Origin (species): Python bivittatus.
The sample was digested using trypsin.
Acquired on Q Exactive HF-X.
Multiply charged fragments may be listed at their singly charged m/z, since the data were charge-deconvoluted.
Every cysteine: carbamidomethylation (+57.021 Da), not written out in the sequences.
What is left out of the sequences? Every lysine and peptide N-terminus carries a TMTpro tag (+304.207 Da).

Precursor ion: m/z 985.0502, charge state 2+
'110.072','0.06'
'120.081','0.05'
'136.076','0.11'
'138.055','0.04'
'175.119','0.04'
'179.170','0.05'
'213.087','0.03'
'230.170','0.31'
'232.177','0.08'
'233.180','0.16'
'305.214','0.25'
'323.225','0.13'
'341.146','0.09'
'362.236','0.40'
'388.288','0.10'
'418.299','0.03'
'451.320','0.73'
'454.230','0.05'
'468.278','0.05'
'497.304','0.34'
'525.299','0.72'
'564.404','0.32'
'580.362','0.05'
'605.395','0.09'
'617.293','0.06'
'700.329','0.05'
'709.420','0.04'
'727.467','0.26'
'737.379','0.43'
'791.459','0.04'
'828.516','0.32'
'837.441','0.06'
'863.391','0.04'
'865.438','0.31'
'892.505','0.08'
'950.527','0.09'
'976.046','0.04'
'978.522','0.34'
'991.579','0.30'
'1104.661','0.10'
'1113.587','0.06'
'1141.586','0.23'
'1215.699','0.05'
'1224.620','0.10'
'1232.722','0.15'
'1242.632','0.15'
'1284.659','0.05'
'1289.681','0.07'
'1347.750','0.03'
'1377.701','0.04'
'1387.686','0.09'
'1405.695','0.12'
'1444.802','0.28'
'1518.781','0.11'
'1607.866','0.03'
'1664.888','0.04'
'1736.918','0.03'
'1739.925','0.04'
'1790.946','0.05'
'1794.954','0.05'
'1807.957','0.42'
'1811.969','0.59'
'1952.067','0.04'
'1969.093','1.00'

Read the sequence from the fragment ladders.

Precursor: m/z 985.0502; charge: 2+; neutral mass: 1968.086 Da.

Start at 19.018 (water plus a proton) and follow the y series from the C-terminus:
y1 451.320: +432.302 = K(+304.21)
y2 564.404: +113.084 = L/I
y3 727.467: +163.063 = Y
y4 828.516: +101.049 = T
y5 991.579: +163.063 = Y
y6 1104.661: +113.082 = L/I
y7 1232.722: +128.061 = Q
y8 1347.750: +115.028 = D
y9 1444.802: +97.052 = P
y10 1607.866: +163.064 = Y
Subtracting the last y ion from MH+: 361.23 = G with the terminal +304.21

b series, N-terminal end first, starting from the mass of a proton (1.007):
b1 362.236: +361.229 = G with the terminal +304.21
b2 525.299: +163.063 = Y
b4 737.379: +212.080 = a gap (could be D + P, in either order)
b5 865.438: +128.059 = Q
b6 978.522: +113.084 = L/I
b7 1141.586: +163.064 = Y
b8 1242.632: +101.046 = T
b9 1405.695: +163.063 = Y
b10 1518.781: +113.086 = L/I
Remainder from the last b ion to MH+ minus water: 432.30 = K(+304.21)

The matching peptide is GYPDQLYTYLK; 1968.085 Da is its calculated mass. Telling L from I takes more than these masses.

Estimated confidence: very high, 99%
Interpreted peaks: 451.320 [y_1] | 564.404 [y_2] | 727.467 [y_3] | 828.516 [y_4] | 991.579 [y_5] | 1104.661 [y_6] | 1232.722 [y_7] | 1347.750 [y_8] | 1444.802 [y_9] | 1607.866 [y_10] | 362.236 [b_1] | 525.299 [b_2] | 737.379 [b_4] | 865.438 [b_5] | 978.522 [b_6] | 1141.586 [b_7] | 1242.632 [b_8] | 1405.695 [b_9] | 1518.781 [b_10] | 1215.699 [y_7-NH3] | 1224.620 [b_8-H2O] | 1387.686 [b_9-H2O] | 497.304 [a_2] | 837.441 [a_5] | 950.527 [a_6] | 1113.587 [a_7] | 1377.701 [a_9] | 976.046 [precursor-H2O^2] | 1969.093 [precursor] | 213.087 [internal PD] | 341.146 [internal PDQ] | 454.230 [internal PDQL] | 617.293 [internal PDQLY] | 136.076 [Y immonium] | 305.214 [tag ion]